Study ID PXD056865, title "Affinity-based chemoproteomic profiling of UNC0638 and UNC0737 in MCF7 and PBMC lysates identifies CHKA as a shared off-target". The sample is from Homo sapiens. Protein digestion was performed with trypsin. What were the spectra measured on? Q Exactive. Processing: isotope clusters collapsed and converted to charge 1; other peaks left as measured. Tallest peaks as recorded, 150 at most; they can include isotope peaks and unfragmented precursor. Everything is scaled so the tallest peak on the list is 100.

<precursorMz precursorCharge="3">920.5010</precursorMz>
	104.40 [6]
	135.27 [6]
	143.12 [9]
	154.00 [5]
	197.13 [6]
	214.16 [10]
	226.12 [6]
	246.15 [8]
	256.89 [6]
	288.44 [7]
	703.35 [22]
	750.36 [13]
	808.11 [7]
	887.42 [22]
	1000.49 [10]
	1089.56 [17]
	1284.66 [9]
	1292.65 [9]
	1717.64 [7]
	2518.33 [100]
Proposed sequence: QLPPGLESLNVSVAAGILLHSIC[Carbamidomethyl]SQR - 0.60; alternatively other - 0.40
Precursor neutral mass: 2758.481 Da
Fragment ions: {"750.36": "y6", "887.42": "y7", "1000.49": "y8", "2518.33": "y24", "1284.66": "b25-NH3²⁺", "214.16": "a2"}